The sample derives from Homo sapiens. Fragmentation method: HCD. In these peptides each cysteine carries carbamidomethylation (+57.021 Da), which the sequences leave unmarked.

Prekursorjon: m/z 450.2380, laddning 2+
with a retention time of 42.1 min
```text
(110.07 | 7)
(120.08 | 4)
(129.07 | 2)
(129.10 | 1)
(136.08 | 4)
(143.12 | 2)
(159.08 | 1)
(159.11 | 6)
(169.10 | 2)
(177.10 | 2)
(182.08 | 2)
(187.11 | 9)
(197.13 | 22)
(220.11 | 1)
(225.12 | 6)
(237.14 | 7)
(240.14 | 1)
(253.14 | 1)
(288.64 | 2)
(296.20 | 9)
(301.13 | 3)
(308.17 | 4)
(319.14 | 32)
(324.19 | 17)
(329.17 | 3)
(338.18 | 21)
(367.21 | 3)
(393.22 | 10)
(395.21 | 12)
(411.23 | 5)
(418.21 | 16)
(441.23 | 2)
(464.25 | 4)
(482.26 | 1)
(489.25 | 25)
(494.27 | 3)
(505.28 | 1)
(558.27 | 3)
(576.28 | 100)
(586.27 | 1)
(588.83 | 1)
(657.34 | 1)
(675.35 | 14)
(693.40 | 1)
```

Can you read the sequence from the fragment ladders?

At charge 2+, a precursor m/z of 450.2380 gives a neutral mass of 898.461 Da.

y fragments, read from the C-terminus, starting with one water and one proton (19.018):
y1 182.08: +163.06 = Y
y2 319.14: +137.06 = H
y3 418.21: +99.07 = V
y4 489.25: +71.04 = A
y5 576.28: +87.03 = S
y6 675.35: +99.07 = V
From the final y ion to the whole peptide (MH+): 224.12 = an unassigned stretch

b-ion ladder, read starting at the N-terminus, from a single proton (1.007):
b 225.12: +224.11 = an unassigned stretch
b 324.19: +99.07 = V
b 411.23: +87.04 = S
b 482.26: +71.03 = A
Interval from the last b ion to the full peptide (MH+ less H2O): 399.20 = an unassigned stretch

Result: <224.11>VSAVHY, incomplete where a mass is shown.

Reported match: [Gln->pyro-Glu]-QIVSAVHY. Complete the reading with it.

224.11 Da is [Gln->pyro-Glu]-QI, whose residues add up to 224.116.
The peptide's calculated mass is 898.455 Da.

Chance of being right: 99%
Peaks accounted for: 576.28: y5; 319.14: y2; 489.25: y4; 197.13: a2; 338.18: y6²⁺; 324.19: b3; 418.21: y3; 675.35: y6; 395.21: int(SAVH); 393.22: b4-H2O; 296.20: a3; 187.11: int(VS); 110.07: imm H; 237.14: int(VH); 225.12: b2; 159.11: int(VS-CO); 411.23: b4; 308.17: int(AVH); 136.08: imm Y; 464.25: b5-H2O; 558.27: y5-H2O; 329.17: y6-H2O²⁺; 301.13: y2-H2O; 288.64: y5²⁺; 441.23: p-H2O²⁺; 182.08: y1; 169.10: int(VS-H2O); 159.08: int(SA); 482.26: b5; 657.34: y6-H2O